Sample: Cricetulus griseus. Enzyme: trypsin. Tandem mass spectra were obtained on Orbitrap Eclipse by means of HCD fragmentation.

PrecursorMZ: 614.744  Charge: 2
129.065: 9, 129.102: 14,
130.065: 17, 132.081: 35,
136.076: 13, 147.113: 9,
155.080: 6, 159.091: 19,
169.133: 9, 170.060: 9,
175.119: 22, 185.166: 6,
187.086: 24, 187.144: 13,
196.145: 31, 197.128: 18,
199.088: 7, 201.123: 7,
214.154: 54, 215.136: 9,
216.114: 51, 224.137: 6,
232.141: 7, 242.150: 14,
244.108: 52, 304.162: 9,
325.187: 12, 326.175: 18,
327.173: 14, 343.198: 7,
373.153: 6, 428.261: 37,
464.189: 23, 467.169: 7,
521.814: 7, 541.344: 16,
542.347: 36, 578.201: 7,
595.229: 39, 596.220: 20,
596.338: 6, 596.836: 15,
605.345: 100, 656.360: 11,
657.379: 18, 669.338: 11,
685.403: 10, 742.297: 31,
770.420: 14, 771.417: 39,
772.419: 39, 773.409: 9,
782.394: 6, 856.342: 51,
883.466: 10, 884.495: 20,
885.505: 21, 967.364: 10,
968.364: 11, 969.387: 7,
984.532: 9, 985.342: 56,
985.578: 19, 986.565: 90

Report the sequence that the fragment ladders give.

The precursor m/z of 614.744 at charge 2+ translates to a neutral mass of 1227.473 Da.

y series, reading in from the C-terminus, initial value water plus a proton (19.018):
y1 175.119: +156.101 = R
y2 304.162: +129.043 = E
y3 464.189: +160.027 = C(+57.02)
y4 595.229: +131.040 = M
y5 742.297: +147.068 = F
y6 856.342: +114.045 = N
MH+ minus the last y ion: 372.14 = maybe W + W

b series, N-terminal residue first, counted from a proton (1.007):
b2 244.108: +243.101 = a gap that fits D + Q, or E + N, or G + W (order open)
b3 373.153: +129.045 = E

So far the sequence reads [243.101 Da]ENFMC[Carbamidomethyl]ER, with masses in place of the unread parts.

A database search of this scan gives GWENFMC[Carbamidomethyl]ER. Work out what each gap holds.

- GW: calculated 243.101, observed 243.101
The whole peptide comes to 1227.480 Da, against 1227.473 measured.

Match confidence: 0.99
Ions assigned:
| m/z | ion |
|---|---|
| 175.119 | y1 |
| 304.162 | y2 |
| 464.189 | y3 |
| 595.229 | y4 |
| 742.297 | y5 |
| 856.342 | y6 |
| 244.108 | b2 |
| 373.153 | b3 |
| 578.201 | y4-NH3 |
| 967.364 | y7-H2O |
| 968.364 | y7-NH3 |
| 216.114 | a2 |
| 159.091 | imm W |